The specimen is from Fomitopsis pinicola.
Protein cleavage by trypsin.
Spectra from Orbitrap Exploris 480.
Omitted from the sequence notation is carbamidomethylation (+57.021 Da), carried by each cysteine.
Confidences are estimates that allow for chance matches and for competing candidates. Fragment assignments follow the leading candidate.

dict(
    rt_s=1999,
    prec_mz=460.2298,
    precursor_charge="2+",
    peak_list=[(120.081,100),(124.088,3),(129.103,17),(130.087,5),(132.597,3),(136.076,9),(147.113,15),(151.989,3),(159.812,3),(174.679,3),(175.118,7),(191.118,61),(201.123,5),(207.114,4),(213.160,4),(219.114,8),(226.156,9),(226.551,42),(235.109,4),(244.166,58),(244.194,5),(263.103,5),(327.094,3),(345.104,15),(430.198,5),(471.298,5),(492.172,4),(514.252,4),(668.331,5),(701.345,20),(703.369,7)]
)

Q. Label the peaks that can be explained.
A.
120.081: Imm-F
129.103: y1-H2O
130.087: y1-NH3
147.113: y1
191.118: a2
219.114: b2
226.156: y2-H2O
235.109: internal FD-CO
244.166: y2
263.103: internal FD
345.104: internal DDN
471.298: y4
492.172: internal FDDN
701.345: y6

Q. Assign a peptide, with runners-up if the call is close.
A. AFDDNIPK
Est. probability: 0.98
Could also be: none in contention